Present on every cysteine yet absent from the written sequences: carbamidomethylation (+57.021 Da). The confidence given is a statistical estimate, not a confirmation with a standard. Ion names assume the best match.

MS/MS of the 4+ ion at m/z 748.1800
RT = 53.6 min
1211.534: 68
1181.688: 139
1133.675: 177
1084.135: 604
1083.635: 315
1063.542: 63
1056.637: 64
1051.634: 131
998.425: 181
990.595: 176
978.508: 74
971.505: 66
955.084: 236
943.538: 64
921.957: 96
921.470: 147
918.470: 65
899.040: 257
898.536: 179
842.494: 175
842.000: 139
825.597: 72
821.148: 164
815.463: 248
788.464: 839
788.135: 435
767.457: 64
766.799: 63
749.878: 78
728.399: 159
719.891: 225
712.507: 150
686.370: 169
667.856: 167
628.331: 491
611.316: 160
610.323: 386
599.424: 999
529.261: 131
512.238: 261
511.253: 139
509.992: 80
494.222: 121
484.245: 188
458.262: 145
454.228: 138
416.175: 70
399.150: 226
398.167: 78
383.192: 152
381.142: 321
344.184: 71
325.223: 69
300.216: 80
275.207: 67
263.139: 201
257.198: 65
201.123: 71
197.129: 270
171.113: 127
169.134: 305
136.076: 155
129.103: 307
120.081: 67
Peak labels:
275.207	y(2)
599.424	y(5)
300.216	y(5)²⁺
712.507	y(6)
825.597	y(7)
842.000	y(14)²⁺
898.536	y(15)²⁺
955.084	y(16)²⁺
990.595	y(17)²⁺
1083.635	y(19)²⁺
1181.688	y(21)²⁺
788.135	y(21)³⁺
821.148	y(22)³⁺
416.175	b(4)
529.261	b(5)
628.331	b(6)
129.103	y(1)-H2O
257.198	y(2)-H2O
1051.634	y(19)-CH4SO²⁺
398.167	b(4)-H2O
399.150	b(4)-NH3
511.253	b(5)-H2O
512.238	b(5)-NH3
610.323	b(6)-H2O
1063.542	b(11)-H2O
169.134	int VP-CO
197.129	int VP
325.223	int PVK
344.184	int TEI
383.192	int PVGE
454.228	int LENP
728.399	int PKM[Oxidation]ELL
788.464	y(21)³⁺ 13C
899.040	y(15)²⁺ 13C
1084.135	y(19)²⁺ 13C
Proposed peptide: QGTEIVPVGEALLENPKM[Oxidation]ELLIPVKKK (confidence 90%)
Precursor mass error: -0.8 ppm | Stretches of unproven order: Q1-E4, P7-V8, G9-E10, E14-L20, P23-K25

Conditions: organism=Homo sapiens. The digest was prepared with trypsin. Fragmentation was done with HCD.